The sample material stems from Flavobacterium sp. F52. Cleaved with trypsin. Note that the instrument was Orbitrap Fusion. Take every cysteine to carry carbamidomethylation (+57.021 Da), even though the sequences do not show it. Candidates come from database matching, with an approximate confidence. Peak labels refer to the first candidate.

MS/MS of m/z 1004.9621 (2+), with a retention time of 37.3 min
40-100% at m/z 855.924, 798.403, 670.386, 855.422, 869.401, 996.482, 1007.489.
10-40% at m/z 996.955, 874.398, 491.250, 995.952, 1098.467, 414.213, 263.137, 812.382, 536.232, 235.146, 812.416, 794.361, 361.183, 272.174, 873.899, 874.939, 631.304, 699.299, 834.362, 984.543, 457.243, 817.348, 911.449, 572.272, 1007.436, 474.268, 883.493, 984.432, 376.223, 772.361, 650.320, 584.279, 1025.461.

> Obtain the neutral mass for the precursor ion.
2007.910 Da, calculated as (m/z − 1.00728) × 2.

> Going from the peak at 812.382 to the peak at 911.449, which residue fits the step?
The observed gap, 99.067, agrees with the residue mass of valine (V), 99.068.

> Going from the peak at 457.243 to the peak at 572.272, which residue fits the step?
The peaks are 115.029 apart, matching aspartate (D) with residue mass 115.027.

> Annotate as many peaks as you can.
a2 = 235.146, b2 = 263.137, b3 = 376.223, y3 = 457.243, b4 = 491.250, y4 = 572.272, b6-18 = 631.304, y6 = 772.361, b7-18 = 794.361, b7 = 812.382, y14^2+ = 817.348, y7 = 869.401, y15^2+ = 873.899, y15^2+ isotope = 874.398, b8 = 911.449, y8 = 984.432, p-18^2+ = 995.952, b9-18 = 1007.489, y9 = 1098.467

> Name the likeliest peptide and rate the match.
YVIDGTYVNDPEADFYK
Estimated probability: 0.99
Apparently also in the isolation window: WINPGDENVTNVPVIADR, 2+, precursor 1005.00. Ions: y3 = 361.183, b3 = 414.213, y4 = 474.268, y6 = 670.386, y9 = 984.543